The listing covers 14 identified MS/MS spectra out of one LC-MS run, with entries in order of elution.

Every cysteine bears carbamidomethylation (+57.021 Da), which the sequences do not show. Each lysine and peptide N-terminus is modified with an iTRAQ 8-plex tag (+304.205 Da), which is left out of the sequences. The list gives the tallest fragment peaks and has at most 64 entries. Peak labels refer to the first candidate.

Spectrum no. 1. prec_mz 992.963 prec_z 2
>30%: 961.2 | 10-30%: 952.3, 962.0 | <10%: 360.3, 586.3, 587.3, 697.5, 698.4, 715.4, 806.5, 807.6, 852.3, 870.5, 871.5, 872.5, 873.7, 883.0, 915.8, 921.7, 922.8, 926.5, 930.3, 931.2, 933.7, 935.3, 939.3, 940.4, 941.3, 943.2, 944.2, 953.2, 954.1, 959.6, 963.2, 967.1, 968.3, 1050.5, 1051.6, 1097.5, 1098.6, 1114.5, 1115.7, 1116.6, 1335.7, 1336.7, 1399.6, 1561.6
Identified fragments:
y7 871.5
y5 586.3
y9 1115.7
y7 13C 872.5
y6 715.4
b7 1114.5
b5 870.5
y9 13C 1116.6
y3 360.3
b9 1399.6
y5 13C 587.3
y13-H2O 1561.6
Peptide candidates:
* TTM[Oxidation]TDEDREPENAR, probability 90%
Modified residues: oxidation on M3; Intensity explained: 20%; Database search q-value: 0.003; Neutral mass: 1983.911 Da; Order not shown by the fragments: T1-D5, E6-D7, P10-E11, N12-R14

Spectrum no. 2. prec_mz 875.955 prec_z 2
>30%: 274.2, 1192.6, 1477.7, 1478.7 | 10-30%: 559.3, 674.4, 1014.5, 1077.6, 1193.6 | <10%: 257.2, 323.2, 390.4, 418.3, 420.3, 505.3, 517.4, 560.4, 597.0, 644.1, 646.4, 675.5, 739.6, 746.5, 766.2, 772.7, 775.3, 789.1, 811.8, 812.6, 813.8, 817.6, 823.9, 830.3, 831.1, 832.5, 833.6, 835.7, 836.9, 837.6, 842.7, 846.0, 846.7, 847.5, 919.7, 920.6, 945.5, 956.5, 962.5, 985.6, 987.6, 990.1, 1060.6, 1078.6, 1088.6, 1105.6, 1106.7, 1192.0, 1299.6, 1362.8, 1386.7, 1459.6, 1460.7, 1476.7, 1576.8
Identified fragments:
b10 1477.7
b10 13C 1478.7
b7 1192.6
y2 274.2
y5 559.3
b6 1077.6
y6 674.4
b7 13C 1193.6
b10-H2O 1459.6
b6 13C 1078.6
b1 418.3
y9 1105.6
y6 13C 675.5
y5 13C 560.4
b3 646.4
b5 962.5
b11 1576.8
y2-NH3 257.2
y9 13C 1106.7
b9 1362.8
b6-NH3 1060.6
b2 517.4
a1 390.4
Peptide candidates:
* IVECRDDGIDVR, probability 99%
Modified residues: only the fixed ones; Intensity explained: 71%; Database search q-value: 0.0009; Neutral mass: 1749.895 Da; Order not shown by the fragments: C4-R5, G8-I9

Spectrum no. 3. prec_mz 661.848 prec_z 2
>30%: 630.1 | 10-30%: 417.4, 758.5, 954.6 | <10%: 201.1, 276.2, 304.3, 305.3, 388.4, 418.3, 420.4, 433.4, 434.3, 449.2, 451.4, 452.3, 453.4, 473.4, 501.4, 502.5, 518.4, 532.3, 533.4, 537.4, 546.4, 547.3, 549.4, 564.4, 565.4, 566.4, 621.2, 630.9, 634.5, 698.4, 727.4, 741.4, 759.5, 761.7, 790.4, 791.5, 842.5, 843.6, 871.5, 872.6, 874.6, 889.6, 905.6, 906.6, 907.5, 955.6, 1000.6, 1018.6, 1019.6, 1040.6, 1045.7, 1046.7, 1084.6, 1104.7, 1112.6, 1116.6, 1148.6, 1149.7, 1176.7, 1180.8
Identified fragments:
y6 758.5
y3 417.4
b5 906.6
y7 871.5
b2 565.4
b1 452.3
y6 13C 759.5
y4 532.3
b6 1019.6
y7 13C 872.6
b4 791.5
y3 13C 418.3
a2 537.4
b5 13C 907.5
y4 13C 533.4
b2 13C 566.4
b1 13C 453.4
Peptide candidates:
* M[Oxidation]IPEDLER, probability 99%
Modified residues: oxidation on M1; Intensity explained: 32%; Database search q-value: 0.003; Neutral mass: 1321.681 Da; Order not shown by the fragments: P3-E4, E7-R8

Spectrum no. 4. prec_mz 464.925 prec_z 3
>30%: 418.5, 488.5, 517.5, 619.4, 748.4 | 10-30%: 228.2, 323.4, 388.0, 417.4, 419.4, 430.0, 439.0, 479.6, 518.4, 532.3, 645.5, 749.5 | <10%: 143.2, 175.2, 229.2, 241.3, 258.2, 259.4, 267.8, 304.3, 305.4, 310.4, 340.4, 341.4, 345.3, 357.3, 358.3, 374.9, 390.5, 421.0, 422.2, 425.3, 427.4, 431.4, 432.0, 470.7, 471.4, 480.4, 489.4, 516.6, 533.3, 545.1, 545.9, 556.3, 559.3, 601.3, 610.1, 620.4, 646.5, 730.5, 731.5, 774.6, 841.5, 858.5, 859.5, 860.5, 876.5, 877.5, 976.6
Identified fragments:
b1 418.5
b2 517.5
y8++ 488.5
y6 748.4
y5 619.4
y7++ 439.0
y7-H2O++ 430.0
b4++ 388.0
y4 532.3
y3 417.4
y8-H2O++ 479.6
b3 645.5
b3++ 323.4
y6 13C 749.5
b1 13C 419.4
b2 13C 518.4
b2++ 259.4
y5 13C 620.4
y2 304.3
y7 876.5
y6-H2O 730.5
b5++ 431.4
y6++ 374.9
b8++ 610.1
y7-NH3 859.5
y4 13C 533.3
b4 774.6
y7 13C 877.5
y7-H2O 858.5
y1 175.2
y5++ 310.4
y6-H2O 13C 731.5
b3 13C 646.5
b6 976.6
y7-NH3 13C 860.5
Peptide candidates:
* IVQESDLER, probability 99%
Modified residues: only the fixed ones; Intensity explained: 87%; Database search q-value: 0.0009; Neutral mass: 1391.753 Da; Order not shown by the fragments: none

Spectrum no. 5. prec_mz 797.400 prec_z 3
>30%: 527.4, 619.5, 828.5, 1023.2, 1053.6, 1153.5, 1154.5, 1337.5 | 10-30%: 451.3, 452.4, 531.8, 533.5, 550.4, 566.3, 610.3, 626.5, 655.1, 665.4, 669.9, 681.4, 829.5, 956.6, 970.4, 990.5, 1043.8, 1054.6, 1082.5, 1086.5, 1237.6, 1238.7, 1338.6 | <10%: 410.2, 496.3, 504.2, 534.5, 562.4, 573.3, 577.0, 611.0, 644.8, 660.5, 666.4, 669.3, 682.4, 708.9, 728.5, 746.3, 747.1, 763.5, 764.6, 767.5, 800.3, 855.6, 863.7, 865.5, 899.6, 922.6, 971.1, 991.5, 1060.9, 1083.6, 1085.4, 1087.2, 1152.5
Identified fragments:
y9++ 619.5
y7++ 527.4
b8 1153.5
y4 828.5
b10 1337.5
b8 13C 1154.5
y7 1053.6
y3 665.4
y9 1237.6
y1 451.3
y2 550.4
b7 1082.5
b10 13C 1338.6
b3 681.4
y7 13C 1054.6
y10++ 655.1
y9 13C 1238.7
y6 956.6
b2 566.3
y4 13C 829.5
y2-NH3 533.5
b16++ or y16++ 970.4
y9-H2O++ 610.3
y5 899.6
b7 13C 1083.6
b3 13C 682.4
b10++ 669.3
y3 13C 666.4
y14++ 855.6
y12++ 763.5
b12++ 746.3
b11-H2O++ 708.9
b5 865.5
b6 922.6
b10-H2O++ 660.5
Peptide candidates:
* FNDPSGCAPSPGAYDVK, probability 99%
Modified residues: only the fixed ones; Intensity explained: 75%; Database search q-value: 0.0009; Neutral mass: 2389.178 Da; Order not shown by the fragments: F1-N2, P4-S5, P9-S10

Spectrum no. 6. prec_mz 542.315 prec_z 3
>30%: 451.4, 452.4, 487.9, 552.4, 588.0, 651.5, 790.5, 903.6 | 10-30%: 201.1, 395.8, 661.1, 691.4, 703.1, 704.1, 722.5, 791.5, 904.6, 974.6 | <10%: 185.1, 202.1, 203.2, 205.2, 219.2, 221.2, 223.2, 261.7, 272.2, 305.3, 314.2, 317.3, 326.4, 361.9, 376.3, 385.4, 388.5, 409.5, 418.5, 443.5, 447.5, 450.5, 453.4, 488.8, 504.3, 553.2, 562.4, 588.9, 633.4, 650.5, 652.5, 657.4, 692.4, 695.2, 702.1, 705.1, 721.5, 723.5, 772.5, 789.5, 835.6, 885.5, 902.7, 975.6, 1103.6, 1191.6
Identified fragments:
y1 451.4
b7++ 487.9
b8++ 552.4
b5 790.5
y3 651.5
b9++ 588.0
b6 903.6
y4 722.5
b5++ 395.8
b5 13C 791.5
b4 691.4
b6 13C 904.6
b7 974.6
y3 13C 652.5
y5++ 418.5
y3-H2O 633.4
y4++ 361.9
y4 13C 723.5
y2-H2O 504.3
b7 13C 975.6
y5 835.6
b4 13C 692.4
b5-H2O 772.5
y3++ 326.4
b1 376.3
b3 562.4
Peptide candidates:
* AADEVLAEAK, probability 99%
Modified residues: only the fixed ones; Intensity explained: 70%; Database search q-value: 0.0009; Neutral mass: 1623.923 Da; Order not shown by the fragments: A2-D3

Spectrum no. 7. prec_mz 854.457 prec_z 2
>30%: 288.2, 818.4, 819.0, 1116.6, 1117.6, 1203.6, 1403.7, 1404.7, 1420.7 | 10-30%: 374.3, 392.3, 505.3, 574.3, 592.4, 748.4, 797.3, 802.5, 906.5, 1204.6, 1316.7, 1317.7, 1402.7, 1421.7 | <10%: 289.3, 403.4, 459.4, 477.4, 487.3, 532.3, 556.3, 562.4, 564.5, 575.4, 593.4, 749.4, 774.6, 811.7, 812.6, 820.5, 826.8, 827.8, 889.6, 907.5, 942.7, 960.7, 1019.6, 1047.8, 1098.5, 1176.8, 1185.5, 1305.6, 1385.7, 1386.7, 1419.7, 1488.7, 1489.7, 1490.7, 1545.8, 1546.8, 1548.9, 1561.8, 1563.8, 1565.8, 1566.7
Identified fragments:
y10 1116.6
b11 1420.7
y2 288.2
y11 1203.6
y10 13C 1117.6
b11 13C 1421.7
b3 592.4
y12 1316.7
b3-H2O 574.3
y11 13C 1204.6
b1 392.3
b2 505.3
y12 13C 1317.7
y8 906.5
y6 748.4
b5 802.5
b11-H2O 1402.7
b2-H2O 487.3
b9 1176.8
b7-H2O 942.7
b10 1305.6
b7 960.7
a3 564.5
y8 13C 907.5
y4 532.3
y10-H2O 1098.5
b3 13C 593.4
y11-H2O 1185.5
b6 889.6
a2 477.4
y6 13C 749.4
y3 403.4
a5 774.6
Peptide candidates:
* SLSPLSASEEDLR, probability 99%
Modified residues: only the fixed ones; Intensity explained: 56%; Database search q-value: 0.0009; Neutral mass: 1706.899 Da; Order not shown by the fragments: P4-L5, S8-E9, L12-R13

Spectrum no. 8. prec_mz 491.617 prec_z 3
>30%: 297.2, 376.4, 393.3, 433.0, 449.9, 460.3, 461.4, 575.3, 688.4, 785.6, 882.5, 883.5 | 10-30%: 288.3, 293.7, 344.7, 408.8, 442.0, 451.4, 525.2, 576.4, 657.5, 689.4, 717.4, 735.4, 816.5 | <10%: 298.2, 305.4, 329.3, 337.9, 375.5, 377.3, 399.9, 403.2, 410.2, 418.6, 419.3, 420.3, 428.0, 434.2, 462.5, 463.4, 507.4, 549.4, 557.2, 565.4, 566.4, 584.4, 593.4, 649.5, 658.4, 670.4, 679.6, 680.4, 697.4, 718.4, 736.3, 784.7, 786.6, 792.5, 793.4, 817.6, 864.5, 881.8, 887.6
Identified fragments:
y5 575.3
b1 376.4
b6++ 449.9
y6 688.4
b5 785.6
y4 460.3
b5++ 393.3
y2 288.3
b4 657.5
y5 13C 576.4
y6 13C 689.4
y7 816.5
b3++ 293.7
y7++ 408.8
y6++ 344.7
b7++ 507.4
b4++ 329.3
y3 403.2
y7-H2O++ 399.9
b5 13C 786.6
b1 13C 377.3
y6-H2O 670.4
b9++ 593.4
b4 13C 658.4
y7 13C 817.6
y10++ 549.4
y8 887.6
Peptide candidates:
* ALPAQLDGDLR, probability 99%
Modified residues: only the fixed ones; Intensity explained: 60%; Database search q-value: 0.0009; Neutral mass: 1471.829 Da; Order not shown by the fragments: L2-P3, L10-R11

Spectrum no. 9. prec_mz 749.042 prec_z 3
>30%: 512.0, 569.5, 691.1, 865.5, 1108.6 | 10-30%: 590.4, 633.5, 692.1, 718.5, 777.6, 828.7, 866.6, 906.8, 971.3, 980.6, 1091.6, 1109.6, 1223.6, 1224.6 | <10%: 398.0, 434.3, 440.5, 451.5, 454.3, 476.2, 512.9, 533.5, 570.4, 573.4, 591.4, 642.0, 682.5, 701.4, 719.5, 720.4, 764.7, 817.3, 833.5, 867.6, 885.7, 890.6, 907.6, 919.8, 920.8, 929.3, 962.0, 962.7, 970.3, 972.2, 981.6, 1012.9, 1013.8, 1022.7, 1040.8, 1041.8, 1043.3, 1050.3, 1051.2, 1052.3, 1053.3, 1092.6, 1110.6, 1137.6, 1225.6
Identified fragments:
b7++ 569.5
b9++ 691.1
b6++ 512.0
y7 865.5
y9 1108.6
y10 1223.6
y7 13C 866.6
y6 718.5
y5 or b2 590.4
y8 980.6
y9 13C 1109.6
y10 13C 1224.6
b8++ 633.5
y14++ or b11++ 828.7
y15++ 906.8
y9-NH3 1091.6
b4-NH3 777.6
y4 476.2
b12++ 885.7
b2-NH3 or y5-NH3 573.4
b1 434.3
b10++ 764.7
y8 13C 981.6
y6-NH3 701.4
b7 1137.6
y9-NH3 13C 1092.6
b6 1022.7
b4++ 398.0
b5++ 454.3
b5-NH3 890.6
Peptide candidates:
* ERFGIDDQDFQNSLTR, probability 99%
Modified residues: only the fixed ones; Intensity explained: 73%; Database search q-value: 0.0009; Neutral mass: 2244.104 Da; Order not shown by the fragments: R2-G4, Q11-N12, S13-R16

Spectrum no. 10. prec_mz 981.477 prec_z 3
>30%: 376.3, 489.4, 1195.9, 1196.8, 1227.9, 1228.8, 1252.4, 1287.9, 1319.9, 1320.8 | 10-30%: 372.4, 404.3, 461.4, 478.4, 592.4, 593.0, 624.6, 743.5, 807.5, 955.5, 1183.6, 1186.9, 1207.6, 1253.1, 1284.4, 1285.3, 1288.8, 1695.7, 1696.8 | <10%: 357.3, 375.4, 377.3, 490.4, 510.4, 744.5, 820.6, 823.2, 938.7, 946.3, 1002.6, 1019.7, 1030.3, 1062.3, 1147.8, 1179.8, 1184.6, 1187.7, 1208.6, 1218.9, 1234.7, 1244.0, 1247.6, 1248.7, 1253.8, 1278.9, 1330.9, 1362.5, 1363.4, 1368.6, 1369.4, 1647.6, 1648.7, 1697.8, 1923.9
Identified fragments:
y21++ 1227.9
b1 376.3
b2 489.4
y22++ 1284.4
b13 1695.7
y6++ or y3-NH3 404.3
y10++ 624.6
b13 13C 1696.8
y6 807.5
a2 461.4
y21-H2O++ 1218.9
b5 820.6
y18++ 1062.3
y8++ 510.4
y10 1247.6
b2 13C 490.4
y8 1019.7
b1 13C 377.3
y10 13C 1248.7
b15 1923.9
y11 1362.5
b9 1234.7
Peptide candidates:
* ALPSFPTSECVSDVEPDTREM[Oxidation]VR, probability 90%
Modified residues: oxidation on M21; Intensity explained: 34%; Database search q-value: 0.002; Neutral mass: 2941.409 Da; Order not shown by the fragments: P3-F5, P6-E9, C10-S12, V14-E15, P16-D17, T18-R23

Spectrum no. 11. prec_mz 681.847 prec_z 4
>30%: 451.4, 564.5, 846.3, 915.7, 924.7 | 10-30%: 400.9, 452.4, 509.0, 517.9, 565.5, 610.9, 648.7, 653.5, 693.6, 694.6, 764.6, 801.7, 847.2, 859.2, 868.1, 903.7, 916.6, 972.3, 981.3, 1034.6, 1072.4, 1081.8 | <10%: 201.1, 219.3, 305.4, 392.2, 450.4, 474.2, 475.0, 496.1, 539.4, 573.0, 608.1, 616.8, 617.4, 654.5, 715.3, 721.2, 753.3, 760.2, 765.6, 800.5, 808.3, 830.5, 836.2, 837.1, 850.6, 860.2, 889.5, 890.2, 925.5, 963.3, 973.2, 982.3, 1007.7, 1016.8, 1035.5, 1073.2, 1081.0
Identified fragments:
y1 451.4
y13++ 846.3
y2 564.5
b14++ 924.7
b14-H2O++ 915.7
y4 764.6
y3 693.6
b13-H2O++ 859.2
y1 13C 452.4
b6++ 517.9
b15++ 981.3
b13++ 868.1
b6 1034.6
b15-H2O++ 972.3
y2 13C 565.5
b3 653.5
y3 13C 694.6
b17-H2O++ 1072.4
b4++ 400.9
y4 13C 765.6
y14++ 889.5
b4 800.5
b16++ 1016.8
b2 539.4
b3 13C 654.5
b16-H2O++ 1007.7
b6 13C 1035.5
b1 392.2
b11++ 760.2
y6++ 496.1
Peptide candidates:
* SFNM[Oxidation]M[Oxidation]SPTGDNSELLAEIK, probability 99%
Modified residues: oxidation on M4 and oxidation on M5; Intensity explained: 69%; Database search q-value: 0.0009; Neutral mass: 2723.359 Da; Order not shown by the fragments: P7-N11, S12-E13

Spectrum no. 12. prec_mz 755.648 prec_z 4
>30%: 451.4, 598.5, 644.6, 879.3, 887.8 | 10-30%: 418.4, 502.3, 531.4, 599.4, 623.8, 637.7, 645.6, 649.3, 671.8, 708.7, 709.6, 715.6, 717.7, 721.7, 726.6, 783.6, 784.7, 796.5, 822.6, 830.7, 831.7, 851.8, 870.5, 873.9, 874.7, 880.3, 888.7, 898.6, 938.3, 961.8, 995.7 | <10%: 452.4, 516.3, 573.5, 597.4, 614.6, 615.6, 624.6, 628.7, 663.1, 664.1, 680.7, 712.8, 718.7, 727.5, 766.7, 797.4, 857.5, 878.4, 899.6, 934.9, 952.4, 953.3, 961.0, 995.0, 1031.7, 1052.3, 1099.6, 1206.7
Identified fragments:
y2 598.5
b13++ 887.8
y1 451.4
b3 644.6
b2 531.4
b5 830.7
y2 13C 599.4
b4 715.6
b10++ 717.7
y4 783.6
b1 418.4
b5 13C 831.7
y3 726.6
y5 898.6
y13++ 938.3
y4 13C 784.7
b3 13C 645.6
b14++ 961.0
y1 13C 452.4
y7 1099.6
y15++ 1052.3
y9++ 680.7
y3 13C 727.5
b7++ 516.3
b14-H2O++ 952.4
b7 1031.7
Peptide candidates:
* ILIADSNNQCVQIFSNDGQFK, probability 99%
Modified residues: only the fixed ones; Intensity explained: 56%; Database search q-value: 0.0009; Neutral mass: 3018.563 Da; Order not shown by the fragments: Q9-C10, V11-Q12, S15-N16

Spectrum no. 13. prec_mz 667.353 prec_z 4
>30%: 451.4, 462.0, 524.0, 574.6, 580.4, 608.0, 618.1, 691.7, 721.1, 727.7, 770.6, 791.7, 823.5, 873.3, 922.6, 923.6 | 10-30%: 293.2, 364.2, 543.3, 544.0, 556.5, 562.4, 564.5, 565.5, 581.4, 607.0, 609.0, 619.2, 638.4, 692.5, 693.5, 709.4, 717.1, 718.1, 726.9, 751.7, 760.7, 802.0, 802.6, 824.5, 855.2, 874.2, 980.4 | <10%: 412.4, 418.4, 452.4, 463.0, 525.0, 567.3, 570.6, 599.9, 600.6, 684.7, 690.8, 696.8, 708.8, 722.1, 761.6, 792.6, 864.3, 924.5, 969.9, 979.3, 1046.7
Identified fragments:
y12++ 873.3
b6 or y13++ 922.6
y2 580.4
y6++ 524.0
y9++ 691.7
y7++ 574.6
y1 451.4
b5 823.5
y8++ 618.1
y11++ 791.7
b10++ 717.1
y10++ 726.9
b3 638.4
b11++ 760.7
b4 709.4
y3 693.5
y2 13C 581.4
b5 13C 824.5
b12-H2O++ 802.0
y2-H2O 562.4
y1 13C 452.4
y6 1046.7
b2 567.3
Peptide candidates:
* DFAANVYEAFSTPQQLEK, probability 99%
Modified residues: only the fixed ones; Intensity explained: 54%; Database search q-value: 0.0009; Neutral mass: 2665.383 Da; Order not shown by the fragments: D1-F2, P13-Q15

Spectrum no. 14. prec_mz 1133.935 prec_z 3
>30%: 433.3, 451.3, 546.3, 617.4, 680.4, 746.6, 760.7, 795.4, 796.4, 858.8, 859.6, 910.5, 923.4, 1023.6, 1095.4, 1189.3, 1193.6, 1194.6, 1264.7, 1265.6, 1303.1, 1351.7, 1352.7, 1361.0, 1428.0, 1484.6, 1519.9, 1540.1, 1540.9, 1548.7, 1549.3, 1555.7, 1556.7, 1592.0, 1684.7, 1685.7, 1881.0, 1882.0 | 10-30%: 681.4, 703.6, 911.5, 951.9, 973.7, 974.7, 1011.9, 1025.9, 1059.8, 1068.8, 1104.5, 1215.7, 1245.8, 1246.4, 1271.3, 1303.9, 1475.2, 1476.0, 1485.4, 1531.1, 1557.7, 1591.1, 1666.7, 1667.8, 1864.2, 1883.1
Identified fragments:
y14 1555.7
y6 795.4
y5 680.4
y10 1193.6
y12 1351.7
b8++ 760.7
y14 13C 1556.7
y7 910.5
y12 13C 1352.7
y17 1881.0
y10 13C 1194.6
y17 13C 1882.0
y8 1023.6
b1 or y3-H2O 433.3
y15 1684.7
b20++ 1361.0
y3 451.3
y11 1264.7
y15 13C 1685.7
b4 746.6
b10++ 858.8
y24++ 1484.6
b3 617.4
y23++ 1428.0
b2 546.3
y6 13C 796.4
y11 13C 1265.6
b19++ 1303.1
b8 1519.9
b17++ 1189.3
y5 13C 681.4
b14-H2O++ 1059.8
b6 973.7
y20++ 1271.3
b14++ 1068.8
y7 13C 911.5
b7++ 703.6
b22++ or y24-H2O++ 1475.2
b15++ 1104.5
b18++ 1245.8
b12++ 951.9
Peptide candidates:
* QLAELNKNPVEGFSAGLIDDNDLYR, probability 99%
Modified residues: only the fixed ones; Intensity explained: 70%; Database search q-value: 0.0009; Neutral mass: 3398.783 Da; Order not shown by the fragments: P9-V10, G16-L17, N21-D22, L23-R25

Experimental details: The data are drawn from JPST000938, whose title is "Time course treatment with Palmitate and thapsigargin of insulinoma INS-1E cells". Organism of origin: Rattus rattus. Sample conditions: material: INS-1E insulinoma cells; strain: INS-1E. Digestion of the proteins employed trypsin. The mass spectrometer used was LTQ Orbitrap Velos, with CID as the fragmentation method. Fragment tolerance: 0.5 m/z.